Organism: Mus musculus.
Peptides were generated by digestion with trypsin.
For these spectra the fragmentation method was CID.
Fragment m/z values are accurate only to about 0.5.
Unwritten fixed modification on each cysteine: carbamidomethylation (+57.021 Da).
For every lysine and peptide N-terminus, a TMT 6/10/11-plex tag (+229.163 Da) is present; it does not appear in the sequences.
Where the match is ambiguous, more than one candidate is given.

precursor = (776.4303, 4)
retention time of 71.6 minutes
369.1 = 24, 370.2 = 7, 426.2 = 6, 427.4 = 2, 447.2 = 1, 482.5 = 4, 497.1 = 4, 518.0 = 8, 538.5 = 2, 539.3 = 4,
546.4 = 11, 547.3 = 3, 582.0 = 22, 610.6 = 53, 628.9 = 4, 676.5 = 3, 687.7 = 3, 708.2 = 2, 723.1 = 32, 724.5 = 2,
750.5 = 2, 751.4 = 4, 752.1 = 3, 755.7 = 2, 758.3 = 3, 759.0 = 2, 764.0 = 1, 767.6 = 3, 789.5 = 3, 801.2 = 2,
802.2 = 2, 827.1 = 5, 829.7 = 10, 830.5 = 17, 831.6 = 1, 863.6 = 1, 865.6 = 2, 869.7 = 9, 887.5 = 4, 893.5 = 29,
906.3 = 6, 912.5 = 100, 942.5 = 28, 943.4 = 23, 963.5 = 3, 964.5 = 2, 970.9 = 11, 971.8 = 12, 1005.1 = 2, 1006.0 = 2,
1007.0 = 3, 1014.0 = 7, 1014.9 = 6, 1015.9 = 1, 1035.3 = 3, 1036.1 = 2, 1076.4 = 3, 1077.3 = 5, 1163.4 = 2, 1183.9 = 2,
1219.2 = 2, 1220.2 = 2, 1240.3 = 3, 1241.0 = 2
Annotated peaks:
  369.1 y3
  497.1 y5
  829.7 y17++
  865.6 y18++
  942.5 y20++
  970.9 y21++
  1035.3 y23++
  518.0 b8++
  546.4 b9++
  582.0 b10++
  610.6 b11++
  723.1 b14++
  751.4 b15++
  1014.0 b20++
  370.2 y3 iso1
Candidate peptides:
  HELLLGAAGAGPGAGPQQATPGALLQAGPPR	high, 99%
Molecular formula: C134[13C]4H225N40[15N]O40 | Calculated monoisotopic mass: 3101.6937 Da | Precursor mass error: -0.5 ppm | Share of listed intensity explained: 42% | Bonds covered: 10 of 30 | Stretches of unproven order: H1-A8, P12-G13, P16-T20, P21-Q26, A27-G28, P29-R31